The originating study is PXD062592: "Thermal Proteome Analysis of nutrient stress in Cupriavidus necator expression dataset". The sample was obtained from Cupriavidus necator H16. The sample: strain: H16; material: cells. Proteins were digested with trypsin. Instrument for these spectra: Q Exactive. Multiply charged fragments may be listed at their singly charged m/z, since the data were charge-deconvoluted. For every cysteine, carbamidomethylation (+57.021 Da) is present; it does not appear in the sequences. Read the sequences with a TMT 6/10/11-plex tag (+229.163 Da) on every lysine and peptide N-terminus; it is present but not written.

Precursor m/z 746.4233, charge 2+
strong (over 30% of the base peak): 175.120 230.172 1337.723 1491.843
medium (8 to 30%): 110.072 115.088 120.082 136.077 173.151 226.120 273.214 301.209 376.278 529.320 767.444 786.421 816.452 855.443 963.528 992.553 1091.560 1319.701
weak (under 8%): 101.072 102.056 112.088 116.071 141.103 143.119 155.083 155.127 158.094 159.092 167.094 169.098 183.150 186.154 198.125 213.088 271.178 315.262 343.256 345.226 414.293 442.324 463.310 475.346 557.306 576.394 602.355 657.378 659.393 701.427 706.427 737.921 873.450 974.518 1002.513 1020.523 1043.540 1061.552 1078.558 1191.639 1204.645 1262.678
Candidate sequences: {"ALDQESFALLR": "secure"}
Chemical formula: C64[13C]4H111N16[15N]O20 | Theoretical neutral mass: 1490.8296 Da | Error: +1.7 ppm | Cleavages seen: 10 of 10 | Taxon: Cupriavidus necator | Stretches of unproven order: none
Annotated peaks:
- 101.072: Imm-Q
- 102.056: Imm-E
- 112.088: Imm-R-NH3
- 120.082: Imm-F
- 158.094: y1-NH3
- 175.120: y1
- 230.172: whole tag
- 271.178: y2-NH3
- 273.214: a1
- 301.209: b1
- 414.293: b2
- 529.320: b3
- 657.378: b4
- 706.427: y6
- 786.421: b5
- 855.443: b6-H2O
- 873.450: b6
- 963.528: y8
- 1002.513: b7-H2O
- 1020.523: b7
- 1078.558: y9
- 1091.560: b8
- 1191.639: y10
- 1204.645: b9
- 1491.843: precursor